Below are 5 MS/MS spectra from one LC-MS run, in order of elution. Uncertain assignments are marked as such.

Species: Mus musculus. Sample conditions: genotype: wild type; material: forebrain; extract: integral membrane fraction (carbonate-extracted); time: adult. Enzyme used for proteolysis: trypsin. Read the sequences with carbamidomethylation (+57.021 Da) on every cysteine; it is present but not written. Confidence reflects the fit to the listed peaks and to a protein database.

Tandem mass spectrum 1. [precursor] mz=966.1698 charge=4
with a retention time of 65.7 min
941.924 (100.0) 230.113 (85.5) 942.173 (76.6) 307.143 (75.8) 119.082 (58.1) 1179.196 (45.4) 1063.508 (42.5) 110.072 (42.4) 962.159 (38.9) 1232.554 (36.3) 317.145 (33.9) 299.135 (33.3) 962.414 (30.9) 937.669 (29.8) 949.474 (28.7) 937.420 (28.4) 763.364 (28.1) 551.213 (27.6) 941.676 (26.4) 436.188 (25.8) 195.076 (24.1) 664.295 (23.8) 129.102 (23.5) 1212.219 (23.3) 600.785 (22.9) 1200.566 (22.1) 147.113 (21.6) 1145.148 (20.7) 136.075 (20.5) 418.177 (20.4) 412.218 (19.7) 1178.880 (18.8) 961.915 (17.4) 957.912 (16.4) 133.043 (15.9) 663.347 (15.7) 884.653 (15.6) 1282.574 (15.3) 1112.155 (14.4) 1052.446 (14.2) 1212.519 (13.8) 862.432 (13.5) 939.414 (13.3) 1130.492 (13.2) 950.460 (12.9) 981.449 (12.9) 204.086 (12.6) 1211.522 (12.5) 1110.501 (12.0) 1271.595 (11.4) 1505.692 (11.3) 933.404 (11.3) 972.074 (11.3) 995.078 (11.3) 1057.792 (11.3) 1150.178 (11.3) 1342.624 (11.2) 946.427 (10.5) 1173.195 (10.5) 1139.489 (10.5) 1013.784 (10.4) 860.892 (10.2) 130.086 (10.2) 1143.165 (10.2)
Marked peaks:
| m/z | ion |
|---|---|
| 110.072 | immonium H |
| 129.102 | y1-18 |
| 130.086 | y1-17 |
| 133.043 | immonium C(cam) |
| 136.075 | immonium Y |
| 147.113 | y1 |
| 230.113 | b2 |
| 299.135 | b3-18 |
| 307.143 | y2 |
| 317.145 | b3 |
| 412.218 | b4-18 |
| 418.177 | y3-18 |
| 436.188 | y3 |
| 551.213 | y4 |
| 600.785 | y10^2 |
| 664.295 | y5 |
| 763.364 | y6 |
| 862.432 | y7 |
| 941.676 | parent-98^4 |
| 941.924 | parent-98^4+i |
| 942.173 | parent-98^4+2i |
| 961.915 | parent-17^4 |
| 962.159 | parent-17^4+i |
| 962.414 | parent-17^4+2i |
| 1013.784 | y25^3 |
| 1063.508 | y9 |
| 1200.566 | y10 |
| 1211.522 | y30^3 |
| 1271.595 | y11 |
| 1282.574 | b22-98^2 |
| 1505.692 | y13 |
Best candidate: TQSIYDDKNHRES[Phospho]NSNQCVYAAHNSVVIDECK
How sure: toss-up
Other candidates: TQSIYDDKNHRESNS[Phospho]NQCVYAAHNSVVIDECK - toss-up
The fragments leave the site open.
Measured neutral mass: 3860.650 Da

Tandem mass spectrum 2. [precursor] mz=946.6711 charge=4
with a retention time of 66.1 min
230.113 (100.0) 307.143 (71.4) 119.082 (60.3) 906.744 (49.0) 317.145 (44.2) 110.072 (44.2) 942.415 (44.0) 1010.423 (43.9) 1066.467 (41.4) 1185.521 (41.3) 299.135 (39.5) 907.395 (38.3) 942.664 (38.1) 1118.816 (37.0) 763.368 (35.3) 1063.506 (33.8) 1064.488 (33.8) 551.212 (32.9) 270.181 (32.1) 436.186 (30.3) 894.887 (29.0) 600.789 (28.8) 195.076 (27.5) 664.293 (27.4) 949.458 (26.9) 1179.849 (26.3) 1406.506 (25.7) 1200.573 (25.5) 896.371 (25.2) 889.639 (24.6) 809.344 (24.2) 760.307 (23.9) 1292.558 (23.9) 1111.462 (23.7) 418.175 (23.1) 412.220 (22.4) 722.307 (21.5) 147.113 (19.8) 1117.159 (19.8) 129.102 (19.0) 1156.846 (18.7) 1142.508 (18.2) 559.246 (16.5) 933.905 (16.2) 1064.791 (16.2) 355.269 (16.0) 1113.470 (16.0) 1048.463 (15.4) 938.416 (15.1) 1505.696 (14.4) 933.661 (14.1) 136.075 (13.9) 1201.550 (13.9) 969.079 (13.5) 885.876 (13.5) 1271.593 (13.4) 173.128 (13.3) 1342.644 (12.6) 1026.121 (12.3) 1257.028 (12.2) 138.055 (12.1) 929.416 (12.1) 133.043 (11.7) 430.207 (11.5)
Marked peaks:
| m/z | ion |
|---|---|
| 110.072 | immonium H |
| 129.102 | y1-18 |
| 133.043 | immonium C(cam) |
| 136.075 | immonium Y |
| 147.113 | y1 |
| 230.113 | b2 |
| 299.135 | b3-18 |
| 307.143 | y2 |
| 317.145 | b3 |
| 412.220 | b4-18 |
| 418.175 | y3-18 |
| 436.186 | y3 |
| 551.212 | y4 |
| 600.789 | y10^2 |
| 664.293 | y5 |
| 763.368 | y6 |
| 907.395 | b23^3 |
| 938.416 | y16-17^2 |
| 949.458 | y8 |
| 1048.463 | b9-18 |
| 1063.506 | y9 |
| 1066.467 | b9 |
| 1185.521 | b10-18 |
| 1200.573 | y10 |
| 1271.593 | y11 |
| 1342.644 | y12 |
| 1505.696 | y13 |
Best candidate: TQSIYDDKN[Deamidated]HRESNSNQCVYAAHNSVVIDECK picked at isotope +1
How sure: long shot
Other candidates: TQSIYDDKNHRESNSN[Deamidated]QCVYAAHNSVVIDECK picked at isotope +1 - long shot; TQSIYDDKNHRESN[Deamidated]SNQCVYAAHNSVVIDECK picked at isotope +1 - long shot; TQSIYDDKNHRESNSNQ[Deamidated]CVYAAHNSVVIDECK picked at isotope +1 - long shot
Measured neutral mass: 3782.655 Da (M+1 peak)

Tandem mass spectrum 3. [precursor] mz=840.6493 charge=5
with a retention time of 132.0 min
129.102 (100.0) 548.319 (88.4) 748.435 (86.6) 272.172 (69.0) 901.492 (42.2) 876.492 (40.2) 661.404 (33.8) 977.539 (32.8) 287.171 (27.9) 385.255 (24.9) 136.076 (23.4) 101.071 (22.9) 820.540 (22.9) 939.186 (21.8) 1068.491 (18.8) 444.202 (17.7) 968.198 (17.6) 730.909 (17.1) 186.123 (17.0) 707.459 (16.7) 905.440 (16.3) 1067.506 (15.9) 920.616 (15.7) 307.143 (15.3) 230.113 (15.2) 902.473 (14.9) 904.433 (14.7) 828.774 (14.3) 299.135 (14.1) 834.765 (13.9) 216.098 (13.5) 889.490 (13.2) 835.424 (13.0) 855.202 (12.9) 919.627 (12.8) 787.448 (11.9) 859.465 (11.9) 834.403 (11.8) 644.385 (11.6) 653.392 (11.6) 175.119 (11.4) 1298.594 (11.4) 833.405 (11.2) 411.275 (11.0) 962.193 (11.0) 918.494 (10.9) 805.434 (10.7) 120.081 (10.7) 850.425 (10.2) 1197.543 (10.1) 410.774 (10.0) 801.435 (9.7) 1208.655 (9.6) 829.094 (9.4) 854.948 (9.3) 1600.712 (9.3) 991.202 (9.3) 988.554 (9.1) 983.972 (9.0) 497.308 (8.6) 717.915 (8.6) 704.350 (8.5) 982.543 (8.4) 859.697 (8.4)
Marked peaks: no ion series assigned
Best candidate: unassigned
Measured neutral mass: 4198.210 Da

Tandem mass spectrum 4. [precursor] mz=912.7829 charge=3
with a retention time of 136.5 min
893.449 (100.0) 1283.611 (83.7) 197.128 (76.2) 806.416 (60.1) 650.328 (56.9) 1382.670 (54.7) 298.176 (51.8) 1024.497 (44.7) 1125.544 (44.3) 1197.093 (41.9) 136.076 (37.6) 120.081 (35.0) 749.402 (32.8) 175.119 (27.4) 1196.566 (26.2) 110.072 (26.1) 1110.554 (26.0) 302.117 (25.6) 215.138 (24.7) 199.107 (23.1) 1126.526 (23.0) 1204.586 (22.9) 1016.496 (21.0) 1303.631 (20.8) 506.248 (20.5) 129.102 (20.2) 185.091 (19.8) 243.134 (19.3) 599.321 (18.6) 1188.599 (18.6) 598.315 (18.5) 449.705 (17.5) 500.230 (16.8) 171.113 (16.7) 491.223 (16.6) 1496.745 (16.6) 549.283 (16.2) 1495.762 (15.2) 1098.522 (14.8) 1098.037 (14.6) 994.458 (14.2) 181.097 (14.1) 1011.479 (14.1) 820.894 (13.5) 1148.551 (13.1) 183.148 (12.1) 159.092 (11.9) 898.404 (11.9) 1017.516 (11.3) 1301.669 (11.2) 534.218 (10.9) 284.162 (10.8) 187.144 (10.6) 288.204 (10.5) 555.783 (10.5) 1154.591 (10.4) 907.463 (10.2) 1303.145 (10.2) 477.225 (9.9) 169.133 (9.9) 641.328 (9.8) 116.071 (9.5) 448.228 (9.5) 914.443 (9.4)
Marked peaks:
| m/z | ion |
|---|---|
| 110.072 | immonium H |
| 136.076 | immonium Y |
| 171.113 | PT-28 internal |
| 175.119 | y1 |
| 181.097 | PT-18 internal |
| 187.144 | a2 |
| 197.128 | b2-18 |
| 199.107 | PT internal |
| 215.138 | b2 |
| 288.204 | y2 |
| 448.228 | y3 |
| 534.218 | PTYGD internal |
| 549.283 | y4 |
| 650.328 | y5 |
| 749.402 | y6 |
| 806.416 | y7 |
| 893.449 | y8 |
| 994.458 | b19^2 |
| 1016.496 | y19^2 |
| 1024.497 | y9 |
| 1098.037 | y20^2 |
| 1125.544 | y10 |
| 1148.551 | y21^2 |
| 1196.566 | y11 |
| 1197.093 | y22^2 |
| 1283.611 | y12 |
| 1303.145 | y24-18^2 |
| 1303.631 | y24-17^2 |
| 1382.670 | y13 |
| 1495.762 | y14 |
Best candidate: LTT[Formyl]PTYGDLNHLVSATMSGVTTCLR
How sure: long shot
Other candidates: [Formyl]-LTTPTYGDLNHLVSATMSGVTTCLR - long shot; LT[Formyl]TPTYGDLNHLVSATMSGVTTCLR - long shot; LTTPT[Formyl]YGDLNHLVSATMSGVTTCLR - long shot
The fragments leave the site open.
Measured neutral mass: 2735.327 Da

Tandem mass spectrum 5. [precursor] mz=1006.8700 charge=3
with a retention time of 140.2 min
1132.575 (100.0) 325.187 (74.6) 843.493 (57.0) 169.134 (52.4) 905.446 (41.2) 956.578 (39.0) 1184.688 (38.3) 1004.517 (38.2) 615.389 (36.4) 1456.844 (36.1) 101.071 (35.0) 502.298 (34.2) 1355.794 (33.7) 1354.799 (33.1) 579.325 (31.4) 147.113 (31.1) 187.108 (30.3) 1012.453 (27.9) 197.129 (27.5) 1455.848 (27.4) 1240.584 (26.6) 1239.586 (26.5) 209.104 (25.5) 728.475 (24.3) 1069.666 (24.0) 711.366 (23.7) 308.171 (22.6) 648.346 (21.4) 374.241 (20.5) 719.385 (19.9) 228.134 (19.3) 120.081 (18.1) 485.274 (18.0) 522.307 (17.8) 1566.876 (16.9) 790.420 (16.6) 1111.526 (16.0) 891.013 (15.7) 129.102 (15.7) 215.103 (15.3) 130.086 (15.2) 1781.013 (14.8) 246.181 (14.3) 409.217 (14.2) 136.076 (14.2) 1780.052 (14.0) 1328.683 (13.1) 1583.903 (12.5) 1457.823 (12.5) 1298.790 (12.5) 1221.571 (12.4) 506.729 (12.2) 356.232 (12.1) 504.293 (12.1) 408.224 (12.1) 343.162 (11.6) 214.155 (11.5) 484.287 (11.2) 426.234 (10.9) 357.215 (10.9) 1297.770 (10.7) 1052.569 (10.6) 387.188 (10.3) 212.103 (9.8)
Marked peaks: no ion series assigned
Best candidate: unknown
Measured neutral mass: 3017.588 Da